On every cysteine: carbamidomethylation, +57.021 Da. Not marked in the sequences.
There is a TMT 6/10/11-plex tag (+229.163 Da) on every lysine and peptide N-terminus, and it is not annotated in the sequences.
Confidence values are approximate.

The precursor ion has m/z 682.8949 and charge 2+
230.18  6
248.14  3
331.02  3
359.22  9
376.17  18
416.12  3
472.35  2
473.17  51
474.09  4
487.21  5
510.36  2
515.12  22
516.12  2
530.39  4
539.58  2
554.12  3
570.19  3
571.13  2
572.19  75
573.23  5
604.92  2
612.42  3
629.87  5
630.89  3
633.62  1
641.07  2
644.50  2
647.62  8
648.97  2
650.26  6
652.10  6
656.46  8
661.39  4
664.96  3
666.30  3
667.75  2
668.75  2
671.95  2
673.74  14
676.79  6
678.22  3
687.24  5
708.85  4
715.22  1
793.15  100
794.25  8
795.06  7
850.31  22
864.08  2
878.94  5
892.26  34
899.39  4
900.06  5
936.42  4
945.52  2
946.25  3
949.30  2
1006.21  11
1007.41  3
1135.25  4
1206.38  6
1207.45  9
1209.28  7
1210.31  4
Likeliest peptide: EGVYDVPK
Conf.: very high
Calculated monoisotopic mass: 1363.7753 Da
Bond coverage: 6 of 7
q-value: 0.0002
Protein match: Disabled homolog 1 (Dab1, P97318)
Species: Mus musculus
Measured neutral mass: 1363.775 Da
Residues the ladder does not order: E1-G2
Fragment assignments: 331.02 a1 | 359.22 b1 or y1-17 | 376.17 y1 | 416.12 b2 | 473.17 y2 | 474.09 y2 13C | 487.21 a3 | 515.12 b3 | 516.12 b3 13C | 554.12 y3-18 | 572.19 y3 | 573.23 y3 13C | 650.26 a4 | 673.74 parent-18^2+ | 678.22 b4 | 687.24 y4 | 793.15 b5 | 794.25 b5 13C | 850.31 y5 | 892.26 b6

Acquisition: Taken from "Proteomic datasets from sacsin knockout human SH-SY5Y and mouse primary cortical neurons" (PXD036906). The sample material stems from Mus musculus. The study asks how loss of sacsin, the protein mutated in the inherited cerebellar ataxia ARSACS, causes cellular deficits. Sacsin knockout and wild type human SH-SY5Y cells and mouse primary cortical neurons were profiled by proteome, phosphoproteome, kinome and surfaceome analyses. The single run here is a TMT-multiplexed primary neuron proteome search result that combines both genotypes. Digestion: trypsin. Precursor fragmentation: CID. Fragment m/z values are accurate only to about 0.5.